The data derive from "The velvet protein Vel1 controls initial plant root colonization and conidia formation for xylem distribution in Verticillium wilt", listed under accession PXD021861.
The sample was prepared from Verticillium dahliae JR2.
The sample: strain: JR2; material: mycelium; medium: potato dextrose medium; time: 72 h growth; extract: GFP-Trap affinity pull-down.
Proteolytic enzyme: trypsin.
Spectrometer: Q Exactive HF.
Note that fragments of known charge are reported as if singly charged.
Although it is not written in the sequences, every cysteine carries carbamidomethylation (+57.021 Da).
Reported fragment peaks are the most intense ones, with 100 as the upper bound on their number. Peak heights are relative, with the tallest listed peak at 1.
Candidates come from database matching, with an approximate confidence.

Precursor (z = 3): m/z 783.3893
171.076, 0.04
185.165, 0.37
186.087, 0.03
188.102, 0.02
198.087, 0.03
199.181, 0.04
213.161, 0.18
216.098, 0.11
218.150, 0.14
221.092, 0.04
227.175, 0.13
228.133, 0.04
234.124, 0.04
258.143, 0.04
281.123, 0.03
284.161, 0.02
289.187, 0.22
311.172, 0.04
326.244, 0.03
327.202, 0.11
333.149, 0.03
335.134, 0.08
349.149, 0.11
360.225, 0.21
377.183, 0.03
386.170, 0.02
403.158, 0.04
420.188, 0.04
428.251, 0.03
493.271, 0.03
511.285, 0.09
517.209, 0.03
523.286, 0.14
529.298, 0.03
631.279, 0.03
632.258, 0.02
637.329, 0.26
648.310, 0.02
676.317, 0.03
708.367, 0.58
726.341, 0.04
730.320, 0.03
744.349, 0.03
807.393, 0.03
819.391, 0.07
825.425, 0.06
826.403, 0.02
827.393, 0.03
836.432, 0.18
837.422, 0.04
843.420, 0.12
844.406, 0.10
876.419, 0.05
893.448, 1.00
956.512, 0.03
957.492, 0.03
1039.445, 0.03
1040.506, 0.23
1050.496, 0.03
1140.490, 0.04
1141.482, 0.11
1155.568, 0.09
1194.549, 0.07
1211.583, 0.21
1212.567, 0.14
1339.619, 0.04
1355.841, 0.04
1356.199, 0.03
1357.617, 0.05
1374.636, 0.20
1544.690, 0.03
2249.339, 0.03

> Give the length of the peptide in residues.
23 residues.

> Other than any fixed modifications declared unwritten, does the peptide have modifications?
No, none.

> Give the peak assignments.
218.150 = y2 +AK, 289.187 = y3 +A, 360.225 = y4 +A, 523.286 = y5 +Y, 637.329 = y6 +N, 708.367 = y7 +A, 836.432 = y8 +Q, 893.448 = y9 +G, 1040.506 = y10 +F, 1211.583 = y12 +GN, 1374.636 = y13 +Y, 213.161 = b2 +VI, 327.202 = b3 +N, 428.251 = b4 +T, 529.298 = b5 +T, 819.391 = y8-NH3, 876.419 = y9-NH3, 1194.549 = y12-NH3, 1357.617 = y13-NH3, 807.393 = y16-H2O^2, 511.285 = b5-H2O, 843.420 = b9-H2O, 844.406 = b9-NH3, 956.512 = b10-H2O, 957.492 = b10-NH3, 185.165 = a2, 186.087 = int GQ, 188.102 = int NT-CO, 198.087 = int NT-H2O, 216.098 = int NT, 221.092 = int YG, 228.133 = int IN, 258.143 = int SGI, 335.134 = int YGN, 349.149 = int ANY, 377.183 = int YAAA, 420.188 = int ANYA

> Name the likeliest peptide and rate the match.
VINTTSTSGIYGNFGQANYAAAK
Chance of being right: 0.99
Alternative assignments: nothing close